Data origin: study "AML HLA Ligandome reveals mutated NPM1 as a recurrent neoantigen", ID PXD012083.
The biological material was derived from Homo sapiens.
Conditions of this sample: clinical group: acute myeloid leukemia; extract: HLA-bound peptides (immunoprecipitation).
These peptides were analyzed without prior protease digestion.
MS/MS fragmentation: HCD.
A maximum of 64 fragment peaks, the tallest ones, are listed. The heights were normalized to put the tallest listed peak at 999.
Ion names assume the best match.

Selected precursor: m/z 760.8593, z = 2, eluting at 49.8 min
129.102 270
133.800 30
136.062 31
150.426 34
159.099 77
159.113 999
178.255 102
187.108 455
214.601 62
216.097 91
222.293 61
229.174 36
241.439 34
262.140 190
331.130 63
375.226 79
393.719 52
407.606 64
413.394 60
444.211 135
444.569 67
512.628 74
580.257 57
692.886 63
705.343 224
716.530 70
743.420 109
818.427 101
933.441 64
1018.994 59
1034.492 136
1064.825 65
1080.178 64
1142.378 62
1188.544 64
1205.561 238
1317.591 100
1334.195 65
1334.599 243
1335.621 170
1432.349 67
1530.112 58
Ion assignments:
a2+	159.113
b2+	187.108
NT internal	216.097
y2+	262.140
y3+	375.226
NTDI internal	444.211
y6+	705.343
y7+	818.427
y8+	933.441
y9+	1034.492
y11-NH3+	1188.544
y11+	1205.561
y12-NH3+	1317.591
y12+	1334.599
Possible sequences:
* SVEGNTDINTDLKD (prob. 0.99)
Molecular formula: C61H101N17O28 | Calculated monoisotopic mass: 1519.7002 Da | Intensity explained: 61% | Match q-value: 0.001 | From protein: DNA-binding protein SATB1 (SATB1, Q01826) | Residues: 750-763 | Observed mass: 1519.704 Da